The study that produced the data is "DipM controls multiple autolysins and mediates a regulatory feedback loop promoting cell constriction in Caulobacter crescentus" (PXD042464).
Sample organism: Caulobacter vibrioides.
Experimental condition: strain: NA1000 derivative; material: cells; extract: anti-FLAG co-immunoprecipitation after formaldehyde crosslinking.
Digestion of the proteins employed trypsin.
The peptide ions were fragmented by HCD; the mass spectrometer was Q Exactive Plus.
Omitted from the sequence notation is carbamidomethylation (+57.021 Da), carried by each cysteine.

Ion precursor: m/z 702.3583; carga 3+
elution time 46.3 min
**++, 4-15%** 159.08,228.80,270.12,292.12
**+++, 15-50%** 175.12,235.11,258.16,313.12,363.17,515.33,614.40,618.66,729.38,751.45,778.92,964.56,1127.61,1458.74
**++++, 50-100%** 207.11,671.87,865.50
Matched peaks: 175.12 [y1], 515.33 [y4], 614.40 [y5], 751.45 [y6], 865.50 [y7], 964.56 [y8], 1127.61 [y9], 671.87 [y12 2+], 729.38 [y13 2+], 778.92 [y14 2+], 235.11 [b2], 363.17 [b3], 207.11 [a2], 159.08 [int. SA]
First choice: AYQWVDGSAYVNHVQLVR
Certainty: 0.99
Could also be: none in contention
Modified residues: none
Precursor mass error: +1.9 ppm
Bonds covered: 12 of 17
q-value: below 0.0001
Source protein: Fumarylacetoacetase superfamily protein (CCNA_02614, A0A0H3CB03)
Residues: 77-94
Species: Caulobacter vibrioides
Precursor neutral mass: 2104.053 Da